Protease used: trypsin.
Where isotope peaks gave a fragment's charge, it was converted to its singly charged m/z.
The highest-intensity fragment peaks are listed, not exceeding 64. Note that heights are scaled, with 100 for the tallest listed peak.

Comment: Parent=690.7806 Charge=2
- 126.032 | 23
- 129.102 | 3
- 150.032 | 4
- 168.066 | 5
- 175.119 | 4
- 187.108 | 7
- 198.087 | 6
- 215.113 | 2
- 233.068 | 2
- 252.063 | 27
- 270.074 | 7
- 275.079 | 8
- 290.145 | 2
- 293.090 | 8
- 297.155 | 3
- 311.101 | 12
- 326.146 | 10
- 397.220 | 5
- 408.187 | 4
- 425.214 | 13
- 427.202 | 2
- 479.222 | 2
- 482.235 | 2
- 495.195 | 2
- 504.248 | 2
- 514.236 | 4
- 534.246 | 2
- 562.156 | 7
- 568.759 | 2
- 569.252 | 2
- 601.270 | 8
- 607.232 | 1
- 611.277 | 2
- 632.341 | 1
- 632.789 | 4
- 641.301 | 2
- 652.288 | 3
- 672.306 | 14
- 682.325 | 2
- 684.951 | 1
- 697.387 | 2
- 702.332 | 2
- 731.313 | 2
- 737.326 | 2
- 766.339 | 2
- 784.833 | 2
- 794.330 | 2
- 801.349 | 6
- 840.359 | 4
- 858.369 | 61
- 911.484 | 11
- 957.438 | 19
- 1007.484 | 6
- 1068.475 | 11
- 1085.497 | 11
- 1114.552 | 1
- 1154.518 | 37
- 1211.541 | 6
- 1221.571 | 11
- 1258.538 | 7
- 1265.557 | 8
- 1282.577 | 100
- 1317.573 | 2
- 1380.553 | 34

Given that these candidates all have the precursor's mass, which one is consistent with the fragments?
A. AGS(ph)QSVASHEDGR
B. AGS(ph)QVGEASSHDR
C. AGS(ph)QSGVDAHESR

Choice B, AGS(ph)QVGEASSHDR.

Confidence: confident
Matched peaks:
175.119 y(1)
198.087 b(3)-H3PO4
290.145 y(2)
326.146 b(4)-H3PO4
425.214 b(5)-H3PO4
427.202 y(3)
479.222 y(9)++
482.235 b(6)-H3PO4
514.236 y(4)
534.246 y(10)-H2O++
601.270 y(5)
611.277 b(7)-H3PO4
672.306 y(6)
801.349 y(7)
840.359 y(8)-H2O
858.369 y(8)
957.438 y(9)
1068.475 y(10)-NH3
1085.497 y(10)
1154.518 y(11)-H3PO4
1211.541 y(12)-H3PO4
1380.553 p